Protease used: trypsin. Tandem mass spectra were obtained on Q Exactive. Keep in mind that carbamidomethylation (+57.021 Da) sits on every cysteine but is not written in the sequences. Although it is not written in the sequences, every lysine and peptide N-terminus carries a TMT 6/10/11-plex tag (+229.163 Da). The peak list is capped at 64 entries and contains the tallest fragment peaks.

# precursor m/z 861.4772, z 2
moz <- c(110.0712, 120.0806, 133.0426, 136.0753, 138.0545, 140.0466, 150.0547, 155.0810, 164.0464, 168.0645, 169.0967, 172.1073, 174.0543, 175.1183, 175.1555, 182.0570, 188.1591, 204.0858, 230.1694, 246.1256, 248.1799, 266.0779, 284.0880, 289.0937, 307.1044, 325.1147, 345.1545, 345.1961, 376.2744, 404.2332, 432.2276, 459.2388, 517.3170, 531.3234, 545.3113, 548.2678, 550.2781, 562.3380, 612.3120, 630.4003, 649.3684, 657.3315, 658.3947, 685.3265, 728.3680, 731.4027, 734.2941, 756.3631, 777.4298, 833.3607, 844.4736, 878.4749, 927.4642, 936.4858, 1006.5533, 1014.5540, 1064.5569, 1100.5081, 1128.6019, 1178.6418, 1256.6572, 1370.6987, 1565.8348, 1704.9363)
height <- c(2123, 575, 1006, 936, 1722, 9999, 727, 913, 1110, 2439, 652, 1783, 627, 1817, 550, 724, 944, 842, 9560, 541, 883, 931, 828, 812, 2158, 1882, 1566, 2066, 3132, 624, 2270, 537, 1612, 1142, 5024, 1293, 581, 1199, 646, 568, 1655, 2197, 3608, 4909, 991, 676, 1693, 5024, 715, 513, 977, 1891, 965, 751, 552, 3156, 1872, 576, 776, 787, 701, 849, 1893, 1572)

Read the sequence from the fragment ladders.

The precursor m/z of 861.4772 at charge 2+ translates to a neutral mass of 1720.940 Da.

y ions: C-terminus first, starting mass water plus a proton (19.018):
y1 376.2744: +357.2566 = K(+229.16)
y(n) 562.3380: +186.0636 = maybe W, or A + D, or E + G; order not shown
y(n) 649.3684: +87.0304 = S
y(n) 777.4298: +128.0614 = Q
y(n) 878.4749: +101.0451 = T
y(n) 1064.5569: +186.0820 = W
What remains between the final y ion and the whole peptide (MH+)? 657.39 = a gap (residues unknown)

b series, N-terminal end first, starting from the mass of a proton (1.007):
b1 345.1961: +344.1888 = D with the terminal +229.16
b2 432.2276: +87.0315 = S
b3 545.3113: +113.0837 = L/I
b4 658.3947: +113.0834 = L/I
b5 844.4736: +186.0789 = W

Combined: DSLLWTQS{186.0636}K. These steps give only the mass of each gap. Read L as L or I.

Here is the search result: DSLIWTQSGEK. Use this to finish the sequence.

186.0636 Da is GE, whose residues add up to 186.064.
The whole peptide comes to 1720.940 Da, against 1720.940 measured.

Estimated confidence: 99%
Assignments: 376.2744 (y1); 562.3380 (y3); 649.3684 (y4); 777.4298 (y5); 878.4749 (y6); 1064.5569 (y7); 345.1961 (b1); 432.2276 (b2); 545.3113 (b3); 658.3947 (b4); 844.4736 (b5); 404.2332 (a2); 517.3170 (a3); 630.4003 (a4); 230.1694 (intact tag)